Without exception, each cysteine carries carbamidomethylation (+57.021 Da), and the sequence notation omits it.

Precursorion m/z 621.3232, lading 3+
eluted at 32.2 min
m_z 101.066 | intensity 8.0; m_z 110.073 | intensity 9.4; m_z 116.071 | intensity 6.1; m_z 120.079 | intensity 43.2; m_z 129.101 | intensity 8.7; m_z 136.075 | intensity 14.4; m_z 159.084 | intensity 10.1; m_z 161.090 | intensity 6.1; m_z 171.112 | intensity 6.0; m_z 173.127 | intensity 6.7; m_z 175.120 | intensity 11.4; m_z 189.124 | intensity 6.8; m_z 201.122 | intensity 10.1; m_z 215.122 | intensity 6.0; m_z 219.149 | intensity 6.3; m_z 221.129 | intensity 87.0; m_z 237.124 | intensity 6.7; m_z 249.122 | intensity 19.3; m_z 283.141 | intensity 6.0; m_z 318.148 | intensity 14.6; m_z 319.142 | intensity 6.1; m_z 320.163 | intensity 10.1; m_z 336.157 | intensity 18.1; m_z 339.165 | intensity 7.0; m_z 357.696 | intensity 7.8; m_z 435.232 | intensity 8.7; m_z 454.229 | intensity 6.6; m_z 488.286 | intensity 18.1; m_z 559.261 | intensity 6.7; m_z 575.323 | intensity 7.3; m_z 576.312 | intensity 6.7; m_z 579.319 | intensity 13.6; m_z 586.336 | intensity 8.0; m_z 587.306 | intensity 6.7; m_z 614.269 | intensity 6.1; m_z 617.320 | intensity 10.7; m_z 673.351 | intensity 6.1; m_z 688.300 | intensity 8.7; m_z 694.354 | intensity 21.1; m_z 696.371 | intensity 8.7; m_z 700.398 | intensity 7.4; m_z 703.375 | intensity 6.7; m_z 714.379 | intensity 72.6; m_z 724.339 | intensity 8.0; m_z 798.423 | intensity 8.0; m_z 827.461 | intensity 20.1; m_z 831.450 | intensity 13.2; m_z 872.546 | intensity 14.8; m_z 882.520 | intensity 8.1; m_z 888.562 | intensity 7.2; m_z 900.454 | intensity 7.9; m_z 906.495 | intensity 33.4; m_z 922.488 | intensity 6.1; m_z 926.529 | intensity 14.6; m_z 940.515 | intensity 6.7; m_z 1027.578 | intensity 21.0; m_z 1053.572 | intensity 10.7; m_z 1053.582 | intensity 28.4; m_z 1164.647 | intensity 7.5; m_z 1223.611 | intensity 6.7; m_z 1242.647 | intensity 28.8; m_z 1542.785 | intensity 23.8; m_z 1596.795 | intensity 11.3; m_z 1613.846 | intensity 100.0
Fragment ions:
175.120  y1
488.286  y4
617.320  y5
714.379  y6
357.696  y6(2+)
827.461  y7
926.529  y8
1027.578  y9
1164.647  y10
1542.785  y13
1613.846  y14
249.122  b2
320.163  b3
696.371  y6-18
1596.795  y14-17
798.423  y14-18(2+)
221.129  a2
173.127  internal TV-28
201.122  internal TV
318.148  internal AYT-18
336.157  internal AYT
110.073  immonium H
120.079  immonium F
136.075  immonium Y
Interpretation: TFAYTNHTVLPEALER (prob. 99%)
Modifications: none; Formula: C84H128N22O26; Calculated monoisotopic mass: 1860.9370 Da; Share of listed intensity explained: 59%; Protein: Glycogen phosphorylase, liver form (PYGL, P06737); Residues: 372-387; Precursor neutral mass: 1860.948 Da; Stretches of unproven order: T1-F2, Y4-N6, A13-E15

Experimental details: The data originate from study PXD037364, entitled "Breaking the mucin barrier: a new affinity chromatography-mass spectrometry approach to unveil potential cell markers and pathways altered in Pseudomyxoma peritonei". The study covers Homo sapiens and Trypanosoma cruzi cruzi. The protease here was trypsin. The data come from TripleTOF 6600.